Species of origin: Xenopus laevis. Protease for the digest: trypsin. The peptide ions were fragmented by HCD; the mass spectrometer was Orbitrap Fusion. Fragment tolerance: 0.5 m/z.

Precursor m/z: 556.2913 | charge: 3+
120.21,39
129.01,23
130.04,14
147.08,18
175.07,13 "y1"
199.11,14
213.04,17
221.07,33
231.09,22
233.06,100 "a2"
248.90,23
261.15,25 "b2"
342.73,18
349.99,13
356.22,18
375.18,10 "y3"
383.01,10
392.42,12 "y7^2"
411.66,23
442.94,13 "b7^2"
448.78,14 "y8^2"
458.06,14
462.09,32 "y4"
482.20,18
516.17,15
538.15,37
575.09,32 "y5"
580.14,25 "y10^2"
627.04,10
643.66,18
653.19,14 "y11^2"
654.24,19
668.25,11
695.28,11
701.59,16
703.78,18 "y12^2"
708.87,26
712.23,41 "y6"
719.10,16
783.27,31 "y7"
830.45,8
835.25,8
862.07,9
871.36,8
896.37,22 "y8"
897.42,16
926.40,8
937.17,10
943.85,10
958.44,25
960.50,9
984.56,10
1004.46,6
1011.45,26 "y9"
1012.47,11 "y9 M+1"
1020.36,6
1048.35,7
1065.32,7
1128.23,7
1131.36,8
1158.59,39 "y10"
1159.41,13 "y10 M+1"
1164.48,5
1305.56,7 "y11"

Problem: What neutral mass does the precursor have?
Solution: Result 1665.852 Da; calc: (m/z − 1.00728) × 3.

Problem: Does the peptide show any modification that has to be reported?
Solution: None.

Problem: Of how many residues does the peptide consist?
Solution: It has 14 residues.

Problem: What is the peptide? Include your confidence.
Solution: FLTFFDLAHISAER
Confidence in the match: 99%

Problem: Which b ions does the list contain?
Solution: b2 and b7.